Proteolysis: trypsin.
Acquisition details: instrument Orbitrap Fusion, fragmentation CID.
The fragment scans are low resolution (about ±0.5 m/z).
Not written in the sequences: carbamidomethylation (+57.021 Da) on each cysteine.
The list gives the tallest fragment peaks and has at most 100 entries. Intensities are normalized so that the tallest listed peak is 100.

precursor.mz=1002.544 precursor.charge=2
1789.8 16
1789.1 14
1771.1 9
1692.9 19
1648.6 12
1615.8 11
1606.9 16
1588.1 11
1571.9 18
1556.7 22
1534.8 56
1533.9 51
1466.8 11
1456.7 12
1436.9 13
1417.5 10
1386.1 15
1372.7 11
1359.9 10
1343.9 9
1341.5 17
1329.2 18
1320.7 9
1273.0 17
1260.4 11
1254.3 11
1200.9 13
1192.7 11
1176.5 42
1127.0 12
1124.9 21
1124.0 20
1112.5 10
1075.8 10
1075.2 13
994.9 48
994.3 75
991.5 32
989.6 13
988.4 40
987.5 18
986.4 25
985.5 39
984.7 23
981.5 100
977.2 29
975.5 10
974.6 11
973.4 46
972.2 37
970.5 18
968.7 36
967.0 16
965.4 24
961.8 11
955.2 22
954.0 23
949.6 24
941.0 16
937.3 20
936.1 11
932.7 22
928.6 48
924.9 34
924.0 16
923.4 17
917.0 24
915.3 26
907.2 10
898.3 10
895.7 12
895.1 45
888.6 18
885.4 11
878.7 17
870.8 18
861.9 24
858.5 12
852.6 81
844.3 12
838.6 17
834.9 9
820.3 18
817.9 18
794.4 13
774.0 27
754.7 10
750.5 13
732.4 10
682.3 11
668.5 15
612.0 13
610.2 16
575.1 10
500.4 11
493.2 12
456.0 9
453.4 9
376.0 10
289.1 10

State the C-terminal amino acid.
That is arginine (R).

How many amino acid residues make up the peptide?
Its length is 19 residues.

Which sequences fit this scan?
SKPSAPFITSTLQQAASNR
Chance of being right: 99%
Could also be: -

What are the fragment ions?
m/z 289.1: y2
m/z 376.0: y3
m/z 988.4: y9
m/z 1176.5: y11
m/z 1436.9: y13
m/z 1533.9: y14
m/z 895.1: y17++
m/z 994.3: precursor-NH3++
m/z 989.6: y9 M+1
m/z 1534.8: y14 M+1

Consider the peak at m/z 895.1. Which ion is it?
Identity of m/z 895.1: y17++ - the last 17 residues (PSAPFITSTLQQAASNR), charge 2+.

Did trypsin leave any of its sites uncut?
No site was missed.

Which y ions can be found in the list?
y2, y3, y9, y11, y13, y14 and y17.